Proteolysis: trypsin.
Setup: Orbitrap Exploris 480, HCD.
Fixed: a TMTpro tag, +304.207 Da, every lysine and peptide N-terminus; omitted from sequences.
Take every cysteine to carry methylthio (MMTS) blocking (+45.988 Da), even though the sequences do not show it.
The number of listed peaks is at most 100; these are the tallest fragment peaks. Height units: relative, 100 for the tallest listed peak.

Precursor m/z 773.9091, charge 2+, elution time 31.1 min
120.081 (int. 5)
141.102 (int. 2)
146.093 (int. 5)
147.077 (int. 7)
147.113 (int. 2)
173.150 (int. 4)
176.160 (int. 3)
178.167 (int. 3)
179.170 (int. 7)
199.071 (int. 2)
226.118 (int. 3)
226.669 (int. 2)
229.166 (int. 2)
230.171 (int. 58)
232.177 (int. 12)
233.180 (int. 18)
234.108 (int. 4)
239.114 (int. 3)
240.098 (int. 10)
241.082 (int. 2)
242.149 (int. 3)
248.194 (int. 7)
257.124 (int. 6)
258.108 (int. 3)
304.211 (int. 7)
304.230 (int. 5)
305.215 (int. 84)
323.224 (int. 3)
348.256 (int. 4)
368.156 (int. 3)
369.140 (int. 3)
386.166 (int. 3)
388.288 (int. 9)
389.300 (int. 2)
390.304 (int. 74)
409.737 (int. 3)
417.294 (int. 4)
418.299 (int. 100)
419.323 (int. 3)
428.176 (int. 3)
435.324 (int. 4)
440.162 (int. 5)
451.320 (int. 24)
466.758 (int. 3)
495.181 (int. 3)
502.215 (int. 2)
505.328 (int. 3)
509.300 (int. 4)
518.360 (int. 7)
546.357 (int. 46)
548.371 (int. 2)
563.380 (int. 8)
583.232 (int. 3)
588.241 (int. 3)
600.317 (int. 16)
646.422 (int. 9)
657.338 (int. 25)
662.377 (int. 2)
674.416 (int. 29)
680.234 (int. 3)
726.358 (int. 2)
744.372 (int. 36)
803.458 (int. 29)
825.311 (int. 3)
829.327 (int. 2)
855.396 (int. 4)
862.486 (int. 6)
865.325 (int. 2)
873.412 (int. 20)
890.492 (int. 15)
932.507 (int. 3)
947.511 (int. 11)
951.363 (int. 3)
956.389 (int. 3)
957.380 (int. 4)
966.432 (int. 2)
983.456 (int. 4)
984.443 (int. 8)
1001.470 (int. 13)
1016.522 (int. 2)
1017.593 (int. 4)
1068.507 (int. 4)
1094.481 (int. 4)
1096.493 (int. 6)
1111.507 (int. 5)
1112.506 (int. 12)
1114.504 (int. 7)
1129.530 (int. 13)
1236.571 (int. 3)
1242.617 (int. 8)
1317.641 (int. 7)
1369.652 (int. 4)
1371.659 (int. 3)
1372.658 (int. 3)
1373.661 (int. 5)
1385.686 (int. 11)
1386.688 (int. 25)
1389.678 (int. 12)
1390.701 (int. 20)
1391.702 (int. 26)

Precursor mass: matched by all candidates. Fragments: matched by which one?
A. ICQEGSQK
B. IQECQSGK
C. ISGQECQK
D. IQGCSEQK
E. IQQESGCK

IQQESGCK, candidate E. Tally of matched b and y ions: 4 for A, 6 for B, 5 for C, 6 for D and 13 for E.

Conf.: 99%
Peak labels:
240.098: internal-QE-H2O
257.124: internal-QQ
258.108: internal-QE
305.215: whole tag
368.156: internal-QQE-H2O
386.166: internal-QQE
390.304: a1
418.299: b1
451.320: y1
518.360: a2
546.357: b2
600.317: y2
646.422: a3
657.338: y3
674.416: b3
726.358: y4-H2O
744.372: y4
803.458: b4
855.396: y5-H2O
873.412: y5
890.492: b5
947.511: b6
983.456: y6-H2O
984.443: y6-NH3
1001.470: y6
1112.506: y7-NH3
1129.530: y7